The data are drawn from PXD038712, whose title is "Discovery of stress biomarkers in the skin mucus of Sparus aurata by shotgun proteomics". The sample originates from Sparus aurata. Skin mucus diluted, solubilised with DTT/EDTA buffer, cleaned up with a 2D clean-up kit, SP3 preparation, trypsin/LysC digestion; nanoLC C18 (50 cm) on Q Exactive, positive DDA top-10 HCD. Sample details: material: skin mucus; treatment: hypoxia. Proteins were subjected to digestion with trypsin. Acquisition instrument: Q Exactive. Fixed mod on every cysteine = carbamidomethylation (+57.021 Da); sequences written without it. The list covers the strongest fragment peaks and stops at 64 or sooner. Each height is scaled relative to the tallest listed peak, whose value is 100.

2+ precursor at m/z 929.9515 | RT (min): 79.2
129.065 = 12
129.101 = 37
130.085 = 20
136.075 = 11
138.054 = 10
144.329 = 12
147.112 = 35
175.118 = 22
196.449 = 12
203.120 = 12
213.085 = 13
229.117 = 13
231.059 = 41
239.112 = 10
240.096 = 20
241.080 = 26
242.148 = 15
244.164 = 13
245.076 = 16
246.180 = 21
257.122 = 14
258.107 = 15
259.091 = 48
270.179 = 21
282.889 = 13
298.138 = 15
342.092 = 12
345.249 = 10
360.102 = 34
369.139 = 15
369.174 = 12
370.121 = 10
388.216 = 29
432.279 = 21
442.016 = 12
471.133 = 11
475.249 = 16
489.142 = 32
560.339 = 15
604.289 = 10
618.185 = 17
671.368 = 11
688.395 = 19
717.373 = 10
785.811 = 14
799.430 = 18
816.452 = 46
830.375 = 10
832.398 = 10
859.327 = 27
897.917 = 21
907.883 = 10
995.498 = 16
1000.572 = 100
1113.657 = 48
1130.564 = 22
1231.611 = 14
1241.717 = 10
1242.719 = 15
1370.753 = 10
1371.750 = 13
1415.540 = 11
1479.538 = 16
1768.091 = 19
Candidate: DDEEEQLALQQQSVVK
Posterior probability: 99%
Elemental formula: C77H127N21O32
Calculated mass: 1857.8956 Da
Matched intensity: 62%
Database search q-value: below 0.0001
Source protein: Phosducin-like protein 3 (PDCL3, A0A671W6V5)
Residues: 29-44
Organism: Sparus aurata
Precursor neutral mass: 1857.888 Da
Order not fixed by the main ion series: A8-L9
Fragment annotation: y(1) = 147.112, y(2) = 246.180, y(3) = 345.249, y(4) = 432.279, y(5) = 560.339, y(6) = 688.395, y(7) = 816.452, y(9) = 1000.572, y(10) = 1113.657, y(11) = 1241.717, y(12) = 1370.753, b(2) = 231.059, b(3) = 360.102, b(4) = 489.142, b(5) = 618.185, b(7) = 859.327, y(1)-H2O = 129.101, y(1)-NH3 = 130.085, y(6)-NH3 = 671.368, y(7)-NH3 = 799.430, b(3)-H2O = 342.092, b(4)-H2O = 471.133, EQ-H2O internal = 240.096, EE-H2O internal = 241.080, QL internal = 242.148, DE internal = 245.076, QQ internal = 257.122, EQ internal = 258.107, EE internal = 259.091, y(11) iso1 = 1242.719, y(12) iso1 = 1371.750